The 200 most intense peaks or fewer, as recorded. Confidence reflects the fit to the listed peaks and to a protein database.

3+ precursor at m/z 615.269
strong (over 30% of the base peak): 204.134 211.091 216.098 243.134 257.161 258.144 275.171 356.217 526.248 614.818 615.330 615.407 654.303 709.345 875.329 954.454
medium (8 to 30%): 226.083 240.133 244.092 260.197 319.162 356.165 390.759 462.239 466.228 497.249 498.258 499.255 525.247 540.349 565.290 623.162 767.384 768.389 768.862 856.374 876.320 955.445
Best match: NEADRC(cam)EIM(ox)SGVFDGK
Probability: 99%
Modified residues: carbamidomethylation on C6 and oxidation on M9
Protein match: Chorismate synthase (aroC, B1XIM6)
Order not fixed by the main ion series: N1-E2, A3-E7, S10-G11, G15-K16
Peaks accounted for:
  204.134 y2
  216.098 a2
  226.083 b2-H2O
  244.092 b2
  319.162 y3
  466.228 y4
  565.290 y5
  709.345 y7
  856.374 y8
  875.329 b7

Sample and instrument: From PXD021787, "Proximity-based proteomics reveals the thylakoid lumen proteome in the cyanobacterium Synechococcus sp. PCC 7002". The study's record names Synechococcus sp. and Picosynechococcus sp. PCC 7002. The sample: strain: PCC 7002; material: cells; medium: A+ medium, 37 °C, continuous light; treatment: biotin-phenol 2.5 mM 30 min then H2O2 10 mM 1 min (APEX2 labelling); extract: streptavidin enrichment of biotinylated proteins, on-bead trypsin digest. Proteins were proteolysed with trypsin. The measurements were made on Q Exactive HF-X. These are deconvoluted peaks, so an ion of higher charge, the precursor included, can appear at its 1+ m/z.